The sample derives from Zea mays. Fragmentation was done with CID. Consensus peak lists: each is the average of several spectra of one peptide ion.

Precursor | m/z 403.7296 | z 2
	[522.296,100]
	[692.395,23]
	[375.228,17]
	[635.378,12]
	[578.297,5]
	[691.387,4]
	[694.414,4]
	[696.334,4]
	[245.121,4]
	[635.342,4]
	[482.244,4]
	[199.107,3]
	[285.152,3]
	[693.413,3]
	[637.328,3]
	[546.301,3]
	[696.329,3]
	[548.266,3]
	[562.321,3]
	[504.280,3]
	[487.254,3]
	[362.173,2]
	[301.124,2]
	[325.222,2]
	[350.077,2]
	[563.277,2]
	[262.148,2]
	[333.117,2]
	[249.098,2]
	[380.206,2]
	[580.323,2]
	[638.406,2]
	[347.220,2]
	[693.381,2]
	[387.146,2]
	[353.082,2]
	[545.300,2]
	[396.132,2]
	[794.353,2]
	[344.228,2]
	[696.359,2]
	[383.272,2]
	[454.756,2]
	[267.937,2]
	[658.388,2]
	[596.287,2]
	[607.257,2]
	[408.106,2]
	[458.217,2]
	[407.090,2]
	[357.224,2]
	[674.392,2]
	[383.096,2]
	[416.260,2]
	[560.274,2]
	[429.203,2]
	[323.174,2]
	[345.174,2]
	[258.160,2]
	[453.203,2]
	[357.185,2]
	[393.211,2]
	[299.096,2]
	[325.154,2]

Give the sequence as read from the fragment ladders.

The precursor at m/z 403.7296 with charge 2+ has a neutral mass of 805.445 Da.

y ladder, starting at 19.018 for water plus a proton, read from the C-terminus:
y2 262.148: +243.130 = perhaps D + K, or R + S (order unknown)
y3 375.228: +113.080 = L/I
y4 522.296: +147.068 = F
y5 635.378: +113.082 = L/I
y6 692.395: +57.017 = G
MH+ exceeds the last y ion by 114.06, corresponding to perhaps N, or G + G

We read the b series from the N-terminus, starting from a proton (1.007):
b 285.152: +284.145 = perhaps F + H, or Q + R (order unknown)
b 545.300: +260.148 = perhaps F + L/I (order unknown)
Remainder from the last b ion to MH+ minus water: 243.14 = perhaps D + K, or R + S (order unknown)

The steps fix [gap 114.06]GLFL[gap 243.130], where a mass stands for residues that they leave open. Read L as L or I.

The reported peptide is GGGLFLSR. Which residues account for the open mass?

Gap 114.06 -> GG (114.043)
Gap 243.130 -> SR (243.133)
The peptide's calculated mass is 805.445 Da.

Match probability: 99%
Explained peaks: 522.296 y4 | 692.395 y6 | 375.228 y3 | 635.378 y5 | 245.121 y2-17 | 285.152 b4 | 504.280 y4-18 | 262.148 y2 | 545.300 b6 | 357.224 y3-18 | 674.392 y6-18